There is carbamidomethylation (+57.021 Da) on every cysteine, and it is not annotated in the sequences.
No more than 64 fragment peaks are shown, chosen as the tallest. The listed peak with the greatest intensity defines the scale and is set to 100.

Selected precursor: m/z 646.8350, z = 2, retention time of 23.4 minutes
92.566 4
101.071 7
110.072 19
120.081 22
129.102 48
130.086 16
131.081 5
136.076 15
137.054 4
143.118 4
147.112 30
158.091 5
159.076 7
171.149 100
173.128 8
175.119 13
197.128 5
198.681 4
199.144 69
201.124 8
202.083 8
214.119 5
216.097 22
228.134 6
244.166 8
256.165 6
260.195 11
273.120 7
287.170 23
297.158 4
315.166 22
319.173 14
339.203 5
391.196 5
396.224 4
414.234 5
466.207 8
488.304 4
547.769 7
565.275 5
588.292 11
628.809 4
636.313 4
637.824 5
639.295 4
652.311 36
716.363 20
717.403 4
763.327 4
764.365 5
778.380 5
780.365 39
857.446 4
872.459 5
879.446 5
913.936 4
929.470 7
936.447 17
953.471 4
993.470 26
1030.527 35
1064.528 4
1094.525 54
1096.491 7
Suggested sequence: VVTGGVQSVM[Oxidation]GSR - high, 99%
Modified residues: oxidation on M10 | Chemical formula: C52H93N17O19S | Precursor mass error: +0.0 ppm | Bonds covered: 10 of 12 | Measured neutral mass: 1291.655 Da | Stretches of unproven order: G11-S12
Labelled peaks: 101.071: imm. Q, 131.081: int. TG-CO, 158.091: y1-NH3, 159.076: int. TG, 171.149: a2, 173.128: int. VT-CO, 175.119: y1, 199.144: b2, 201.124: int. VT, 214.119: int. GGV, 216.097: int. QS, 228.134: int. VQ, 297.158: int. VQS-H2O, 315.166: int. VQS, 319.173: y3, 339.203: b4-H2O, 396.224: b5-H2O, 414.234: b5, 466.207: y4, 547.769: y11^2+, 565.275: y5, 588.292: y12-H2O^2+, 637.824: precursor-H2O^2+, 652.311: y6, 716.363: y7-CH4SO, 780.365: y7, 872.459: y9-CH4SO, 936.447: y9, 993.470: y10, 1030.527: y11-CH4SO, 1094.525: y11

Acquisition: Sample source (organism): Homo sapiens. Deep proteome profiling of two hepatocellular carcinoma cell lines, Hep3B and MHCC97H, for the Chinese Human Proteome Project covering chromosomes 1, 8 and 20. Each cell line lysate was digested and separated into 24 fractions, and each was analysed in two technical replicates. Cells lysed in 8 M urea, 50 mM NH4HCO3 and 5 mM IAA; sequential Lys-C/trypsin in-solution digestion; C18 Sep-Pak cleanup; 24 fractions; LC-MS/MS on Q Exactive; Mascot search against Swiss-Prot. Sample conditions: run type: fraction series; strain: Hep3B; material: cells; health: hepatocellular carcinoma; method: Q Exactive, data-dependent LC-MS/MS; fraction: fraction 10. Fragmentation method: HCD.